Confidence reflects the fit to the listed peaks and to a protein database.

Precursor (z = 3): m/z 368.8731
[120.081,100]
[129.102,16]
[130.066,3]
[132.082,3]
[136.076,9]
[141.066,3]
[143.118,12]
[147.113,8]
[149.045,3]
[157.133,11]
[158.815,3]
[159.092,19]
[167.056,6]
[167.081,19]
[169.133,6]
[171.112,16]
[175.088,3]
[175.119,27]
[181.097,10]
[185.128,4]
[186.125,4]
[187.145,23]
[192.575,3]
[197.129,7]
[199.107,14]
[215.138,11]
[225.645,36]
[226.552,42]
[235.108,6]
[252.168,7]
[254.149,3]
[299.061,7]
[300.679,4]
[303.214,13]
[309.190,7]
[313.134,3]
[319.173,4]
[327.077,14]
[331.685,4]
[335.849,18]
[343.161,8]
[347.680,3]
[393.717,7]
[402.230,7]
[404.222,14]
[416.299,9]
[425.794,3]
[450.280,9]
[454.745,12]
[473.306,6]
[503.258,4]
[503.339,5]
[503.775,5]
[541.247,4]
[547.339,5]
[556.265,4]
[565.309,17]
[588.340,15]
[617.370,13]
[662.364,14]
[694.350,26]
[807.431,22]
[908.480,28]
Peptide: VPTLEDFKR 0.99
Mods: none | Formula: C50H81N13O15 | Explained intensity: 55% | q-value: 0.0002 | Protein match: Zinc dependent phospholipase C (CBS1_01150, A0ABX5QPY7) | Protein positions: 285-293 | Species: Fervidobacterium changbaicum | Observed mass: 1103.597 Da
Peaks accounted for:
* 120.081 = F immonium
* 169.133 = a2
* 171.112 = internal PT-CO
* 175.119 = y1
* 181.097 = internal PT-H2O
* 187.145 = internal TL-CO
* 197.129 = b2
* 199.107 = internal PT
* 215.138 = internal TL
* 225.645 = y3++
* 303.214 = y2
* 335.849 = y8+++
* 347.680 = y5++
* 404.222 = y6++
* 450.280 = y3
* 454.745 = y7++
* 565.309 = y4
* 694.350 = y5
* 807.431 = y6
* 908.480 = y7

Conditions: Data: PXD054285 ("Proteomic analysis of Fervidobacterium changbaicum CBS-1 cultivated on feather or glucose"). In terms of species, the sample is from Fervidobacterium changbaicum. Protein digestion was performed with trypsin. Measurements were performed with Orbitrap Exploris 480 as the instrument.